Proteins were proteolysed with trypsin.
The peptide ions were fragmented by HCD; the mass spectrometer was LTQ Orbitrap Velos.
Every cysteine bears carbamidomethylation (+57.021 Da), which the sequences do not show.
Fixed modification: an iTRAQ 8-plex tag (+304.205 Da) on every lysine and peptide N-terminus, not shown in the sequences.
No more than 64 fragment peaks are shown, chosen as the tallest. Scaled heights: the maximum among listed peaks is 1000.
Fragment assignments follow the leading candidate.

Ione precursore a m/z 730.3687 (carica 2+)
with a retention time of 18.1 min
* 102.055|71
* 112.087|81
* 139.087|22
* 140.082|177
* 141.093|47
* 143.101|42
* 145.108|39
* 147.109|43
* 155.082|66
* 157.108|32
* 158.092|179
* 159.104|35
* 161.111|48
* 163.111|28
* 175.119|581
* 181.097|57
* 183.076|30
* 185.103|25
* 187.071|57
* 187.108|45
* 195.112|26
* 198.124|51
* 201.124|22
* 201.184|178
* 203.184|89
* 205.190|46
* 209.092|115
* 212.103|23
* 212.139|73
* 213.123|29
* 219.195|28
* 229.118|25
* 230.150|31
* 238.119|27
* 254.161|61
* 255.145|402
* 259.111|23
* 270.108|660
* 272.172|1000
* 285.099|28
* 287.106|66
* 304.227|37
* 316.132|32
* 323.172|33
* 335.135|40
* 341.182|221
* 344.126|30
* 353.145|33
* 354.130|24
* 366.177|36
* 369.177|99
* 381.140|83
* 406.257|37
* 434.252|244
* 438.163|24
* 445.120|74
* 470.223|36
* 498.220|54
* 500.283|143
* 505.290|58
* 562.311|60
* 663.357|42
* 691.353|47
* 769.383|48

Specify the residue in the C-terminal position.
R, that is, arginine.

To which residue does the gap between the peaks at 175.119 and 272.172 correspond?
The gap equals 97.053 and corresponds to proline (P), which has a residue mass of 97.053.

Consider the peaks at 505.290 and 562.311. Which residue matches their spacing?
A difference of 57.021 is observed; it matches glycine (G), residue mass 57.021.

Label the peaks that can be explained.
175.119 [y1 +R]; 272.172 [y2 +P]; 500.283 [y4 +VE]; 769.383 [y7 +PGD]; 434.252 [b1 +E]; 505.290 [b2 +A]; 562.311 [b3 +G]; 691.353 [b4 +E]; 157.108 [y1-H2O]; 158.092 [y1-NH3]; 254.161 [y2-H2O]; 255.145 [y2-NH3]; 406.257 [a1]; 663.357 [a4]; 155.082 [int(PG)]; 187.071 [int(GE)]; 201.124 [int(VE-CO)]; 229.118 [int(VE)]; 270.108 [int(PGD)]; 369.177 [int(PGDV)]; 498.220 [int(PGDVE)]; 102.055 [Imm-E]; 112.087 [Imm-R-NH3]

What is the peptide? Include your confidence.
EAGEPGDVEPR (0.99)

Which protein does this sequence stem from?
Ras GTPase-activating protein-binding protein 1 (G3bp1, D3ZYS7, Rattus norvegicus), residues 319 to 329 (not unique: other genes encoding it, 1).

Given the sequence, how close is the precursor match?
The calculated value is m/z 730.3701, and the resulting error is -2.0 ppm.

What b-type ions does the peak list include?
b1, b2, b3 and b4.

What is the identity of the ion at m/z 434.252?
The ion b1 accounts for m/z 434.252: the first residue (E), charge 1+.